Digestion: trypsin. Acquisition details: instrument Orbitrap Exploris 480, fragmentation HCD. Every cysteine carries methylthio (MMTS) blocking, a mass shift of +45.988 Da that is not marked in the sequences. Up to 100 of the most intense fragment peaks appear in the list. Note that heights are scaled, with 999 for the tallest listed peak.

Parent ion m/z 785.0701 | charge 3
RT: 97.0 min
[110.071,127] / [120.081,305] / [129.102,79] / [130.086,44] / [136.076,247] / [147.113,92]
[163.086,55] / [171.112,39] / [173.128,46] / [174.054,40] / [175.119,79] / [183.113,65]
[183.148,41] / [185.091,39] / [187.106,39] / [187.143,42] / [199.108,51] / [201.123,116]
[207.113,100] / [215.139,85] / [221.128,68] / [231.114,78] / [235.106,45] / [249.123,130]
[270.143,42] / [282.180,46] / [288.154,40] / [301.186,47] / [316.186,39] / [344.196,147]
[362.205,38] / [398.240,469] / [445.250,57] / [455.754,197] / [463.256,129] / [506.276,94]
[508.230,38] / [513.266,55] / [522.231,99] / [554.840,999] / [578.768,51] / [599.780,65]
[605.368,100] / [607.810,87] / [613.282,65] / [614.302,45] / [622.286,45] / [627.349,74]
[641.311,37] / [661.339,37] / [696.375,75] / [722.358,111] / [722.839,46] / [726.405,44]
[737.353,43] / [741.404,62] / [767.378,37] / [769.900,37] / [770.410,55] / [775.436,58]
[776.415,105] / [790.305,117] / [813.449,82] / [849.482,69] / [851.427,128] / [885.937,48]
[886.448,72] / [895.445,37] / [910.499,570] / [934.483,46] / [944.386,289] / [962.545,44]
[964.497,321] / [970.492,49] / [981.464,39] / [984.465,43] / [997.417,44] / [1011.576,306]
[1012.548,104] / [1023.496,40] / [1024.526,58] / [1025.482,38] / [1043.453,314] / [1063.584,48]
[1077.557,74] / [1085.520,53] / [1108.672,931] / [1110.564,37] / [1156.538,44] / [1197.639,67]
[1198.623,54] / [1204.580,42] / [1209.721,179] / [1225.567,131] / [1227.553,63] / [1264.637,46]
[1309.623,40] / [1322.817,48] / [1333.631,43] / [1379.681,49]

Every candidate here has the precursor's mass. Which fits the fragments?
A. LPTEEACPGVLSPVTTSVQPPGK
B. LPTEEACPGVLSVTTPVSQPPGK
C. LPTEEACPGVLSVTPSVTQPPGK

Selected: C, LPTEEACPGVLSVTPSVTQPPGK. b and y ions that find a matching peak: 10 for A, 12 for B and 14 for C.

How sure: near certain
Fragment ions:
129.102 y1-H2O
130.086 y1-NH3
147.113 y1
183.148 a2
187.106 y2-NH3
270.143 int. SVT-H2O
288.154 int. SVT
301.186 y3
398.240 y4
455.754 y9(2+)
506.276 y10(2+)
513.266 int. PSVTQ
627.349 y6
641.311 b6
790.305 b7
813.449 y8
910.499 y9
944.386 b9
1043.453 b10
1156.538 b11
1197.639 y12
1225.567 b12-H2O
Another precursor seems to contribute: FTITPPTAQVVGVLK, 2+, precursor 785.97. Ions: b2 249.123, b3 362.205, b4 463.256, y11 1108.672, y12 1209.721